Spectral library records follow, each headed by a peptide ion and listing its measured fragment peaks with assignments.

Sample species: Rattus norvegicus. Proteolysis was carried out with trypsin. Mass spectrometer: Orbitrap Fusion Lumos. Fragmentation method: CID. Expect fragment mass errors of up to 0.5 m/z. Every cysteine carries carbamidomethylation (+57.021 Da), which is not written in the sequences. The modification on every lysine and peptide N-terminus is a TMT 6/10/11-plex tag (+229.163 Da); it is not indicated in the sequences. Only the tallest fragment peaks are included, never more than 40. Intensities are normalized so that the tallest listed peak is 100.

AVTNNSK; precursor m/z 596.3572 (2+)
230.3 19
273.2 8 a1+
301.2 22 b1+
376.2 7 y1+
400.2 19 b2+
424.3 35
463.3 10 y2+
501.3 8 b3+
509.0 7
517.3 10
518.3 12
519.2 6
564.2 9
564.9 19
565.7 6
566.3 16
574.4 23
577.4 9 y3+
581.3 7
587.7 100 precursor-H2O++
588.4 9
589.3 10
615.3 7 b4+
691.3 8 y4+
712.3 7 b5-NH3+
729.4 11 b5+
792.4 38 y5+
814.8 12
815.7 8
816.6 9 b6+
834.5 9
847.6 6
891.5 25 y6+
962.6 16
1016.6 8
1033.0 9
1033.6 59
1034.6 42
1035.6 17
1037.6 15
Estimated confidence: 0.99

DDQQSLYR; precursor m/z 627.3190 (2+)
230.2 6
321.1 10 y2-NH3+
345.2 22 b1+
388.2 6
393.2 14
460.2 97 b2+
527.4 7
530.1 7
538.1 7 y4+
556.3 8
563.3 5
578.3 14
588.2 9 b3+
595.0 17
595.9 8
597.3 9
606.4 12
609.3 16
610.3 7
612.3 7
615.3 10
618.5 67 precursor-H2O++
666.3 6 y5+
716.3 13 b4+
773.4 6
776.3 8 y6-H2O+
777.4 16 y6-NH3+
785.3 12 b5-H2O+
794.4 100 y6+
795.4 7 y6+ iso1
803.3 20 b5+
898.4 12 b6-H2O+
909.4 35 y7+
916.5 38 b6+
1024.5 9
1079.5 27 b7+
1095.5 40
1096.5 20
1097.5 17
1099.5 9
Estimated confidence: 0.99

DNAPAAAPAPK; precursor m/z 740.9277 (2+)
345.2 8 b1+
376.3 6 y1+
459.2 17 b2+
473.3 70 y2+
502.3 18 a3+
530.3 44 b3+
641.4 72 y4+
648.6 16
676.3 8
688.4 8
698.3 17 b5+
700.8 8
704.3 7
705.2 11
707.7 8
708.9 100
709.8 7
712.5 24 y5+
716.3 6
719.7 13
723.1 8
724.6 8
728.8 8
731.8 37 precursor-H2O++
732.4 28
734.9 7
769.4 31 b6+
783.5 14 y6+
840.4 61 b7+
947.5 7
951.6 62 y8+
1004.5 7 y9-H2O+
1005.6 7 y9-NH3+
1008.5 38 b9+
1022.6 9 y9+
1031.8 7
1136.7 8 y10+
1322.8 17
1323.8 14
1326.7 6
Estimated confidence: 0.99

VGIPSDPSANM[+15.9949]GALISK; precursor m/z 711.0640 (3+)
376.3 33 y1+
462.3 5
463.3 70 y2+
464.2 6 y2+ iso1
499.3 31 b3+
576.4 32 y3+
657.9 12 b11++
664.6 5
667.5 8 y11++
679.1 6
686.5 8 b12++
689.5 27 y4+
698.4 10
699.2 14
701.8 14
702.5 14
721.9 28 b13++
777.7 6
778.4 66 b14++
779.1 13
784.4 17
798.4 11 b6+
799.6 5
802.7 7
816.8 7
817.5 7 y6+
820.8 8
822.4 9
826.1 7 b15-H2O++
835.0 100 b15++
836.1 5
851.7 31
869.5 18 b16-H2O++
874.6 5
878.5 48 b16++
879.3 5
944.4 9
964.5 6
1057.5 11
1170.5 6
Estimated confidence: 0.99